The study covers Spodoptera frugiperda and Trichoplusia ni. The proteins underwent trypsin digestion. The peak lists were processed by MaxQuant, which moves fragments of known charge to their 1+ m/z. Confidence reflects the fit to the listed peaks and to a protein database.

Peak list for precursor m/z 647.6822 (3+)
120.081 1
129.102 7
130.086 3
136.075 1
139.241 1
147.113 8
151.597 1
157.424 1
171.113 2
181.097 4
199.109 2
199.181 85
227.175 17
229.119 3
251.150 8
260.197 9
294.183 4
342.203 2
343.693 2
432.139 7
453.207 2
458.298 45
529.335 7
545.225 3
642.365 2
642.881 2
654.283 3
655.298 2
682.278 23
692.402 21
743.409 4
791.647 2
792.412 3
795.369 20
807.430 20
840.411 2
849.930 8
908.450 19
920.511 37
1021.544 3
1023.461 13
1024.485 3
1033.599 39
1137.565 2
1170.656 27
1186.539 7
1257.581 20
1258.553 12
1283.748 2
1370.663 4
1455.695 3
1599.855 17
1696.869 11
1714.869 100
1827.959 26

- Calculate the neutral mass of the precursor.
  From (m/z − 1.00728) × 3 we get 1940.025 Da.

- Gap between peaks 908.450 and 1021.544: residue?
  With a residue mass of 113.084, leucine or isoleucine (L/I) matches the gap of 113.094.

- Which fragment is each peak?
  129.102 -> y1-18, 130.086 -> y1-17, 136.075 -> Imm-Y, 147.113 -> y1, 171.113 -> int. PT-28, 181.097 -> int. PT-18, 199.109 -> int. PT, 199.181 -> a2, 227.175 -> b2, 229.119 -> int. ID, 251.150 -> int. LH, 260.197 -> y2, 342.203 -> b3, 432.139 -> int. DNSD, 458.298 -> y4, 529.335 -> y5, 642.365 -> y11^2, 692.402 -> y6, 743.409 -> y13^2, 807.430 -> y7, 908.450 -> b8, 920.511 -> y8, 1021.544 -> b9, 1033.599 -> y9, 1170.656 -> y10, 1283.748 -> y11, 1599.855 -> y14, 1696.869 -> y15-18, 1714.869 -> y15, 1827.959 -> y16

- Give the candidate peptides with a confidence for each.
  LIDNSDLHLLDYAPTLK
ID confidence: 0.99
Other possibilities: none found

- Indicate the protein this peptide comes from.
  Kelch domain-containing protein 3 (LOC113497369, A0A7E5VWJ1, Trichoplusia ni), residues 322 to 338.

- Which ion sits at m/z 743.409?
  m/z 743.409 is labelled y13^2, which refers to the last 13 residues (SDLHLLDYAPTLK), charge 2+.

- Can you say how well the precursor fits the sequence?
  The calculated value is m/z 647.6824, and the resulting error is -0.4 ppm.